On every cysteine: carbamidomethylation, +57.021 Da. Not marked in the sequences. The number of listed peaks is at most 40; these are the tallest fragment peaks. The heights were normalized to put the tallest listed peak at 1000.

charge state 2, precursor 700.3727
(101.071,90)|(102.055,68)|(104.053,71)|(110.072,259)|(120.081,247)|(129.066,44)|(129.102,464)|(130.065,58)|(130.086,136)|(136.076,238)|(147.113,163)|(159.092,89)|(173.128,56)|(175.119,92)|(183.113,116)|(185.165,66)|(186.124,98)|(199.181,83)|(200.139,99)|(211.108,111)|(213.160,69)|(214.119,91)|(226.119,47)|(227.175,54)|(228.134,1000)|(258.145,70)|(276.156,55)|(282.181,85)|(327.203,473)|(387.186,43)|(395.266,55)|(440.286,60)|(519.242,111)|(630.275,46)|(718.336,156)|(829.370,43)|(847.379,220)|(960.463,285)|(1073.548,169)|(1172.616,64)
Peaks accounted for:
228.134  b2
327.203  b3
129.102  y1-H2O
960.463  y8
847.379  y7
1073.548  y9
147.113  y1
718.336  y6
130.086  y1-NH3
519.242  y4
211.108  b2-NH3
200.139  a2
186.124  int NV-CO
214.119  int NV
101.071  immonium Q
199.181  int LI-CO
258.145  y2-H2O
213.160  int VL
102.055  immonium E
185.165  int VL-CO
1172.616  y10
440.286  b4
276.156  y2
227.175  int LI
630.275  y5-NH3
387.186  y3-H2O
829.370  y7-H2O
Interpretation: INVLIEAQNEEK
Reliability: firm, 99%
Not ruled out: -
Elemental formula: C60H102N16O22; Monoisotopic mass: 1398.7355 Da; Precursor error: -3.3 ppm; Explained intensity: 75%; From protein: Chromatin remodeling protein (PF3D7_1104200, Q8IIW0); Location: 995-1006; Taxon: Plasmodium falciparum; Neutral mass: 1398.731 Da

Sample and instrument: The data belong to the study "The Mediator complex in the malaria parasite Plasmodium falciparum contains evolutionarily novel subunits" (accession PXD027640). The sample derives from Plasmodium falciparum 3D7. Experimental condition: strain: 3D7; genotype: PfMed31 HA-tagged; treatment: bait: PfMed31-HA. Proteolysis: trypsin. Spectra from Q Exactive.